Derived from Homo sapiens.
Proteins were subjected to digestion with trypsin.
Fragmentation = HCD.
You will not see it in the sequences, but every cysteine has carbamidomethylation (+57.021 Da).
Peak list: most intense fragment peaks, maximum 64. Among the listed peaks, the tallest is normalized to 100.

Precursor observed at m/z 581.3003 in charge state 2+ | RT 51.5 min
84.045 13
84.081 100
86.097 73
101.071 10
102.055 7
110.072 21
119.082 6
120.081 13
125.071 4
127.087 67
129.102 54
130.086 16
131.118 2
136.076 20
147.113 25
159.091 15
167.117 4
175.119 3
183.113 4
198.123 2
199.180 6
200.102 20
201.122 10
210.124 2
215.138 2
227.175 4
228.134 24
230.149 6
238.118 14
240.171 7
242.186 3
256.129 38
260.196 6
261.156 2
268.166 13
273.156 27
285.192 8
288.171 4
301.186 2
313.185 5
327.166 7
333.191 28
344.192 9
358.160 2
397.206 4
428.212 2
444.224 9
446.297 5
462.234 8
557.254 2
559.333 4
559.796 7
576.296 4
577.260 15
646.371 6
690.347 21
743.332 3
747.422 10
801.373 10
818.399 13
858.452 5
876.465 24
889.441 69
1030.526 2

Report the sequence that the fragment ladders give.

The precursor sits at m/z 581.3003 with charge 2+, so the neutral mass is 1160.586 Da.

y ions: C-terminus first, starting mass water plus a proton (19.018):
y1 147.113: +128.095 = K
y2 333.191: +186.078 = W
y3 462.234: +129.043 = E
y4 577.260: +115.026 = D
y5 690.347: +113.087 = L/I
y6 818.399: +128.052 = Q
y7 889.441: +71.042 = A
The whole peptide (MH+) lies 272.15 above the last y ion, matching unidentified residues

b series (read from the N-terminus; start 1.007, a proton):
b 273.156: +272.149 = unidentified residues
b 344.192: +71.036 = A

From these steps alone: <gap 272.149>AQLDEWK. Each L may be isoleucine.

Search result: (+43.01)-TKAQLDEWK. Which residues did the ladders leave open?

272.149 Da is (+43.01)-TK, whose residues add up to 272.148.
The whole peptide comes to 1160.583 Da, against 1160.586 measured.

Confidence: secure, 98%
Fragment matches:
84.081: immonium K-NH3
86.097: immonium L/I
889.441: y7
129.102: y1-H2O
256.129: b2-NH3
333.191: y2
273.156: b2
147.113: y1
690.347: y5
200.102: int AQ
130.086: y1-NH3
577.260: y4
159.091: immonium W
84.045: immonium E-H2O
818.399: y6
101.071: immonium Q
801.373: y6-NH3
344.192: b3
444.224: y3-H2O
462.234: y3
102.055: immonium E
327.166: b3-NH3
313.185: int AQL
428.212: int AQLD
358.160: int LDE